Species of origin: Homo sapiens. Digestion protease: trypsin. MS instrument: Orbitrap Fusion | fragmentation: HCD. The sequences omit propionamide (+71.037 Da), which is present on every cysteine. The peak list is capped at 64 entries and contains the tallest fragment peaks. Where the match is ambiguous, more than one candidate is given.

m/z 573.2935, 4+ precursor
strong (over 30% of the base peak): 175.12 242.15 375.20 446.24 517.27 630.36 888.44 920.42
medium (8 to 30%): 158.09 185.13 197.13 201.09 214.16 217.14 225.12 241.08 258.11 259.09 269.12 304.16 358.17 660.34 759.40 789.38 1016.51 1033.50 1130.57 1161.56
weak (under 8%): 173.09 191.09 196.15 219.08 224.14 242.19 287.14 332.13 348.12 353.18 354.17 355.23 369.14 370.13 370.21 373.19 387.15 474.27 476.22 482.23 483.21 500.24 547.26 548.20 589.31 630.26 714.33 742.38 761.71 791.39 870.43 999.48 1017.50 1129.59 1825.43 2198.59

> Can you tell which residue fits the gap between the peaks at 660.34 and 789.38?
That is a gap of 129.04, so it matches glutamate (E) (residue mass 129.04).

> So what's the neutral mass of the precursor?
That works out to 2289.145 Da: (m/z − 1.00728) × 4.

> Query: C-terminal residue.
That is arginine (R).

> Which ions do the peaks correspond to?
* 158.09 = y1-NH3
* 173.09 = internal EA-CO
* 175.12 = y1
* 185.13 = internal LA
* 191.09 = internal SM-CO
* 201.09 = internal EA
* 214.16 = internal IQ-CO
* 219.08 = internal SM
* 241.08 = internal EE-H2O
* 242.15 = internal IQ
* 242.19 = b2
* 258.11 = internal QE
* 259.09 = internal EE
* 287.14 = y2-NH3
* 304.16 = y2
* 348.12 = internal SME
* 355.23 = internal IQL
* 358.17 = y3-NH3
* 369.14 = internal QEE-H2O
* 370.21 = internal QLQ
* 373.19 = internal MIQ
* 375.20 = y3
* 387.15 = internal QEE
* 446.24 = y4
* 476.22 = internal KSME
* 500.24 = y5-NH3
* 517.27 = y5
* 589.31 = b5
* 630.36 = y6
* 660.34 = b6
* 742.38 = y7-NH3
* 759.40 = y7
* 789.38 = b7
* 870.43 = y8-H2O
* 888.44 = y8
* 920.42 = b8
* 999.48 = y9-NH3
* 1016.51 = y9
* 1033.50 = b9
* 1129.59 = y10
* 1161.56 = b10

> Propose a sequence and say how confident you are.
LKSMEAEMIQLQEELAAAER
Estimated probability: 99%

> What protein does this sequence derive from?
Myosin-9 (MYH9, P35579), residues 1675 to 1694.

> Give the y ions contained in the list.
y1, y2, y3, y4, y5, y6, y7, y8, y9 and y10.

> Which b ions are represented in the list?
b2, b5, b6, b7, b8, b9 and b10.